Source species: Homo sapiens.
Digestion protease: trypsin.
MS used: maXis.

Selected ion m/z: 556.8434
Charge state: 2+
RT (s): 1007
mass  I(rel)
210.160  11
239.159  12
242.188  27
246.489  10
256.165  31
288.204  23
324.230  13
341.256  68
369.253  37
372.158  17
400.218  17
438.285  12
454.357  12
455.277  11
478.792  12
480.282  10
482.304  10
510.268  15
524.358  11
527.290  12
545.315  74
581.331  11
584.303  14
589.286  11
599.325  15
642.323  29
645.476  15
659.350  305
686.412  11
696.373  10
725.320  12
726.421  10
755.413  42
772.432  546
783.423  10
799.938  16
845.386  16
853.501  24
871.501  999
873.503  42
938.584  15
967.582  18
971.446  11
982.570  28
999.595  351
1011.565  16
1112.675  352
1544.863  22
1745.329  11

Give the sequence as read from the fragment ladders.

In neutral form, the 2+ precursor at m/z 556.8434 has a mass of 1111.672 Da.

y-ion ladder, read starting at the C-terminus, from H2O plus a proton (19.018):
y2 288.204: +269.186 = a gap that fits L/I + R (order open)
y4 545.315: +257.111 = a gap that fits A + W, or E + Q (order open)
y5 659.350: +114.035 = N
y6 772.432: +113.082 = L/I
y7 871.501: +99.069 = V
y8 999.595: +128.094 = K
From the end of the y ladder to the whole peptide (MH+): 113.08 = L/I

b series (read from the N-terminus; start 1.007, a proton):
b2 242.188: +241.181 = a gap that fits K + L/I (order open)
b3 341.256: +99.068 = V
b? 938.584: +597.328 = residues not identified by this step
Step from the final b ion to the whole peptide (MH+ - H2O): 156.08 = R

From b 938.584, y 288.204 and the neutral mass: 113.10 = L/I

From these steps alone: LKVLN{257.111}LR. L = Leu or Ile.

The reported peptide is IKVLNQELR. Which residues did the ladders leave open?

257.111: QE, 257.101 by calculation
Calculated mass 1111.671 Da; observed 1111.672 Da.

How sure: 0.99
Assignments: 288.20 -> y2, 545.32 -> y4, 659.35 -> y5, 772.43 -> y6, 871.50 -> y7, 999.60 -> y8, 242.19 -> b2, 341.26 -> b3, 938.58 -> b8, 400.22 -> y3-17, 527.29 -> y4-18, 642.32 -> y5-17, 755.41 -> y6-17, 853.50 -> y7-18, 982.57 -> y8-17, 324.23 -> b3-17